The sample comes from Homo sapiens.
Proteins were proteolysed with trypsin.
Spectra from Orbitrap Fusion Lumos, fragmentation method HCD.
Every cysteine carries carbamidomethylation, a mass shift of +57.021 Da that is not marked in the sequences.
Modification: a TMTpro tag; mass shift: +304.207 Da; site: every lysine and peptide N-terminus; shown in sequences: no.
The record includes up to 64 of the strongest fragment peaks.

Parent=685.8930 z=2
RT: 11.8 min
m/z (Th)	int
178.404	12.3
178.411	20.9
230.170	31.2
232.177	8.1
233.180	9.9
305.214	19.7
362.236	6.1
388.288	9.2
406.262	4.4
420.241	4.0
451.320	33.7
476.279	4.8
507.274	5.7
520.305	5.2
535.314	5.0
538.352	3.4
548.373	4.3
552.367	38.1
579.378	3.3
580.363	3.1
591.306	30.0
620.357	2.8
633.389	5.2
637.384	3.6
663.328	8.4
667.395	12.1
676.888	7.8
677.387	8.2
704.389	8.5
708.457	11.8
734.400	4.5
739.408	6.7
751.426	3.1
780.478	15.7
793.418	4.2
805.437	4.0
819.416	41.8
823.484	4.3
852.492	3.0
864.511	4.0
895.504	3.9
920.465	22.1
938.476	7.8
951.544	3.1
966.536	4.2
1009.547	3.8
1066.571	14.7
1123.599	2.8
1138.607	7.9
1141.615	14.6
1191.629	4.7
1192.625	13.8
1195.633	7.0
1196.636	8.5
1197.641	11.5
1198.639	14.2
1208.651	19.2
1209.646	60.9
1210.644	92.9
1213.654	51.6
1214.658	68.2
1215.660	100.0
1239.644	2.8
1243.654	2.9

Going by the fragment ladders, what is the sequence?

The precursor is at m/z 685.8930, its charge is 2+, and its neutral mass is 1369.771 Da.

y ladder from the C-terminus, baseline water + proton = 19.018:
y1 451.320: +432.302 = K(+304.21)
y2 552.367: +101.047 = T
y3 667.395: +115.028 = D
y4 780.478: +113.083 = L/I
y5 895.504: +115.026 = D
y6 1009.547: +114.043 = N
Gap from the last y ion to MH+: 361.23 = G with the terminal +304.21

b-ion series, N-terminus onward, starting at 1.007 (a proton):
b1 362.236: +361.229 = G with the terminal +304.21
b2 476.279: +114.043 = N
b3 591.306: +115.027 = D
b4 704.389: +113.083 = L/I
b5 819.416: +115.027 = D
b6 920.465: +101.049 = T
Difference between MH+ less water and the last b ion: 432.30 = K(+304.21)

It matches GNDLDTK, which is 1369.770 Da by calculation. These steps cannot tell L from I.

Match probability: 0.98
Fragment assignments:
y1	451.320
y2	552.367
y3	667.395
y4	780.478
y5	895.504
y6	1009.547
b1	362.236
b2	476.279
b3	591.306
b4	704.389
b5	819.416
b6	920.465
p-H2O++	676.888
cleaved tag	305.214
p-H2O++ isotope	677.387